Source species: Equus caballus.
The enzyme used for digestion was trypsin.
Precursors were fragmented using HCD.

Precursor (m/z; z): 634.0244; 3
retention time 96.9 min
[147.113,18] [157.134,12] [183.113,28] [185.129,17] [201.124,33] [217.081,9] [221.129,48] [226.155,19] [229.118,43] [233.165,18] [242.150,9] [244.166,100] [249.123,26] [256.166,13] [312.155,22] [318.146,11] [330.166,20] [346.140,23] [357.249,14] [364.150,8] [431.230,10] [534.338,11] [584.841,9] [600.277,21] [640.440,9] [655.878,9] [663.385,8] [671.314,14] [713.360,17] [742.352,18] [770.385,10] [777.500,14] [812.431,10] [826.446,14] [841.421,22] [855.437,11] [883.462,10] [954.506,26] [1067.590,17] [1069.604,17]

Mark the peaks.
147.113	y(1)
157.134	internal-IA-CO
185.129	internal-IA
201.124	a(2)
217.081	internal-DT
221.129	internal-TF-CO
226.155	y(2)-H2O
229.118	b(2)
242.150	internal-AAV
244.166	y(2)
249.123	internal-TF
256.166	internal-IAA
312.155	b(3)-H2O
330.166	b(3)
346.140	internal-DTF-H2O
357.249	y(3)
364.150	internal-DTF
584.841	y(10)^2
640.440	y(6)
655.878	y(12)^2
777.500	y(7)
1069.604	y(9)

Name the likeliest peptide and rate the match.
LDTFIAAVYEHAVILPK (0.99)

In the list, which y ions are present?
y1, y2, y3, y6, y7, y9, y10 and y12.

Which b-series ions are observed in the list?
b2 and b3.

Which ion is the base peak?
That peak, m/z 244.166, is y(2): the last 2 residues (PK), charge 1+.